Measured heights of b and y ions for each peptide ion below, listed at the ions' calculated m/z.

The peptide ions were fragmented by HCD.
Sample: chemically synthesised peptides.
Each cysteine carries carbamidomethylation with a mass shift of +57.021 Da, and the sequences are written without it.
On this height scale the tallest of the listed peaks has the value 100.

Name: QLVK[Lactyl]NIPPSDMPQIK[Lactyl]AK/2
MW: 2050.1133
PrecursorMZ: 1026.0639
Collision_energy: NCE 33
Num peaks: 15
147.113 3 y1
218.150 3 y2
242.150 17 b2
341.218 18 b3
418.266 9 y3
531.350 3 y4
541.334 6 b4
642.337 6 y11(2+)
655.377 7 b5
756.461 22 y6
768.461 5 b6
887.502 12 y7
1089.561 3 y9
1186.614 11 y10
1283.666 100 y11

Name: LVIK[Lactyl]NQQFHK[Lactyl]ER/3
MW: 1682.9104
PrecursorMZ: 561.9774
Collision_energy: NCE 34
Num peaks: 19
175.119 51 y1
213.160 70 b2
304.162 26 y2
321.172 6 y4(2+)
326.244 3 b3
448.764 3 b7(2+)
458.735 3 y6(2+)
504.278 55 y3
522.765 6 y7(2+)
579.786 46 y8(2+)
641.337 68 y4
679.844 100 y9(2+)
736.386 61 y10(2+)
785.920 9 y11(2+)
788.405 66 y5
916.464 42 y6
1044.522 34 y7
1158.565 90 y8
1358.681 8 y9

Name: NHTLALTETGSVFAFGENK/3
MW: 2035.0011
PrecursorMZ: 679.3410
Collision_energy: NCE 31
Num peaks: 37
131.081 5 y2(2+)
147.113 31 y1
224.114 5 y4(2+)
252.109 31 b2
261.156 36 y2
325.685 3 b6(2+)
376.208 6 b7(2+)
390.198 12 y3
406.701 2 y7(2+)
440.730 2 b8(2+)
447.220 45 y4
466.241 22 b4
491.254 12 b9(2+)
519.764 3 b10(2+)
528.261 3 y10(2+)
537.278 60 b5
563.280 8 b11(2+)
594.288 60 y5
643.307 1 y12(2+)
650.362 36 b6
665.325 67 y6
750.372 2 y14(2+)
751.410 18 b7
795.402 4 b15(2+)
812.394 100 y7
880.452 29 b8
911.462 17 y8
945.455 3 b18(2+)
981.500 4 b9
998.494 19 y9
1038.521 10 b10
1055.516 14 y10
1125.553 6 b11
1156.563 9 y11
1285.606 4 y12
1386.654 1 y13
1646.817 1 b16

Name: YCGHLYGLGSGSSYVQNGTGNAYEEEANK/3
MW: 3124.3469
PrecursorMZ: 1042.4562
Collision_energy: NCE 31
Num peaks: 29
147.113 55 y1
261.156 44 y2
324.101 22 b2
332.193 38 y3
381.123 14 b3
461.235 82 y4
518.182 5 b4
583.258 19 b11(2+)
590.278 50 y5
613.270 12 y11(2+)
631.266 12 b5
670.290 24 b13(2+)
719.321 100 y6
794.329 35 b6
851.350 4 b7
882.384 9 y7
953.421 22 y8
964.435 80 b8
1067.464 17 y9
1108.488 25 b10
1124.485 77 y10
1166.520 12 y23(2+)
1225.533 23 y11
1252.542 19 b12
1268.545 7 b24(2+)
1282.555 86 y12
1397.588 56 b26(2+)
1502.637 14 b14
1601.705 35 b15

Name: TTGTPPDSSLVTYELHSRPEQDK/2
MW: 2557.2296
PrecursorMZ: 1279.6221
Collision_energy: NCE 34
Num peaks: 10
203.103 16 b2
616.294 16 y5
859.427 39 y7
1051.013 28 y18(2+)
1099.540 100 y19(2+)
1109.570 33 y9
1238.612 19 y10
1401.676 20 y11
1502.723 46 y12
1601.792 18 y13

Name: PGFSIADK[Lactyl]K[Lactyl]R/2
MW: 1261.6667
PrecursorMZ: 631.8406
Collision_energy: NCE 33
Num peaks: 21
155.081 52 b2
175.119 12 y1
302.150 24 b3
375.235 6 y2
381.211 1 y5(2+)
389.182 21 b4
437.753 1 y6(2+)
481.269 1 y7(2+)
502.266 3 b5
554.803 1 y8(2+)
573.303 2 b6
575.351 32 y3
688.330 3 b7
690.378 33 y4
761.415 100 y5
874.499 41 y6
888.446 1 b8
961.531 77 y7
1088.562 1 b9
1108.600 34 y8
1165.621 66 y9